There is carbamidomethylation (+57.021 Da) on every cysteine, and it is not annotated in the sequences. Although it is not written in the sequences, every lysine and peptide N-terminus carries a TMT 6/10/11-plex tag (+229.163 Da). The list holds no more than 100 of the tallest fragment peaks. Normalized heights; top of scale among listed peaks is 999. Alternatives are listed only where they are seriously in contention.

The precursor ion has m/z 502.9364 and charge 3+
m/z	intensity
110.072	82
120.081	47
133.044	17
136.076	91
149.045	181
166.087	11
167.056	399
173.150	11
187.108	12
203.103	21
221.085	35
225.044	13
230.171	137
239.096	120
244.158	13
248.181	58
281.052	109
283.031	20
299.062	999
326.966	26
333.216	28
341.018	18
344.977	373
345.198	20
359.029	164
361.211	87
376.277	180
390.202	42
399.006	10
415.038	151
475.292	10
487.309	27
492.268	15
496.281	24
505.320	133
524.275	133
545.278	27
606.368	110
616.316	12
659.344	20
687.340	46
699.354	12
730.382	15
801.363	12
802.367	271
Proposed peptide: MYYN(deam)VTEK
Conf.: confident, 99%
Elemental formula: C63[13C]8H109N11[15N]2O20S
Theoretical neutral mass: 1505.7842 Da
Share of listed intensity explained: 30%
Backbone bonds with an ion: 7 of 7
Protein: Prolyl 3-hydroxylase 1 (P3h1, Q3V1T4)
Organism: Mus musculus
Precursor neutral mass: 1505.787 Da
Order not shown by the fragments: none
Annotation:
b(4): 802.367
y(1): 376.277
whole tag: 230.171
y(2): 505.320
b(2): 524.275
y(3): 606.368
Y immonium: 136.076
b(1): 361.211
b(3): 687.340
a(1): 333.216
y(2)-H2O: 487.309
a(2): 496.281
a(3): 659.344
y(6)(2+): 492.268
y(2)-H2O(2+): 244.158

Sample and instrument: The analysed material came from Mus musculus. Recorded for this sample: strain: C57BL/6J; material: pancreatic islets.